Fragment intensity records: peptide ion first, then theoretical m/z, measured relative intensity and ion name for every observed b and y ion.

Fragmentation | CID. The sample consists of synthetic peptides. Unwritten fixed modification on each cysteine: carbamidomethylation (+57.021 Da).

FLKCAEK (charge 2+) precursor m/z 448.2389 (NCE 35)
147.1128, int 100 y1;
261.1598, int 130 b2;
275.1463, int 20 b4 2+;
276.1554, int 40 y2;
318.1627, int 130 y5 2+;
347.1925, int 60 y3;
374.7047, int 230 y6 2+;
389.2547, int 30 b3;
507.2232, int 280 y4;
549.2853, int 50 b4;
620.3225, int 70 b5;
635.3181, int 999 y5;
748.4022, int 180 y6;
749.3651, int 310 b6

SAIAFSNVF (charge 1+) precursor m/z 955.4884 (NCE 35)
490.2660, int 30 b5;
577.2980, int 20 b6;
613.2980, int 40 y5;
684.3351, int 60 y6;
691.3409, int 50 b7;
790.4094, int 999 b8;
797.4192, int 30 y7

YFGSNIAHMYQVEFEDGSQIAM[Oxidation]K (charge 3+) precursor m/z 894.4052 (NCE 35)
294.1482, int 80 y2;
311.1390, int 10 b2;
347.1836, int 10 y6 2+;
365.1853, int 250 y3;
375.6944, int 10 y7 2+;
478.2694, int 170 y4;
569.2354, int 10 b5;
571.2634, int 90 y10 2+;
592.7633, int 10 b10 2+;
606.3279, int 100 y5;
635.7846, int 20 y11 2+;
656.7926, int 150 b11 2+;
682.3195, int 20 b6;
685.3188, int 40 y12 2+;
693.3600, int 170 y6;
706.3268, int 210 b12 2+;
749.3481, int 50 y13 2+;
750.3815, int 350 y7;
753.3566, int 40 b7;
770.8481, int 490 b13 2+;
830.8798, int 140 y14 2+;
844.3823, int 360 b14 2+;
865.4084, int 440 y8;
908.9036, int 130 b15 2+;
964.9295, int 30 y16 2+;
966.4171, int 390 b16 2+;
994.4510, int 460 y9;
1000.4481, int 50 y17 2+;
1021.4560, int 50 b9;
1038.4438, int 180 b18 2+;
1056.9901, int 20 y18 2+;
1102.4731, int 390 b19 2+;
1114.0116, int 30 y19 2+;
1141.5194, int 390 y10;
1157.5276, int 20 y20 2+;
1159.0151, int 999 b20 2+;
1184.5193, int 60 b10;
1186.0383, int 160 y21 2+;
1194.5337, int 430 b21 2+;
1259.5725, int 160 y22 2+;
1268.0514, int 659 b22 2+;
1270.5620, int 190 y11;
1312.5779, int 120 b11;
1369.6304, int 50 y12;
1411.6464, int 130 b12;
1540.6890, int 80 b13;
1687.7573, int 10 b14

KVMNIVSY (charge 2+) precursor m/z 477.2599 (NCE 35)
182.0812, int 280 y1;
228.1707, int 20 b2;
269.1132, int 739 y2;
343.2069, int 40 b6 2+;
359.2112, int 80 b3;
368.1816, int 190 y3;
386.7229, int 80 b7 2+;
481.2657, int 20 y4;
586.3381, int 290 b5;
595.3086, int 80 y5;
685.4066, int 999 b6;
726.3491, int 30 y6;
772.4386, int 410 b7

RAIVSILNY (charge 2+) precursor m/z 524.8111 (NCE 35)
182.0812, int 240 y1;
228.1455, int 150 b2;
296.1241, int 539 y2;
320.7107, int 50 b6 2+;
341.2296, int 130 b3;
377.2527, int 490 b7 2+;
409.2082, int 330 y3;
434.2742, int 280 b8 2+;
440.2980, int 290 b4;
609.3243, int 150 y5;
640.4141, int 919 b6;
708.3926, int 60 y6;
753.4981, int 999 b7;
821.4767, int 10 y7;
867.5411, int 669 b8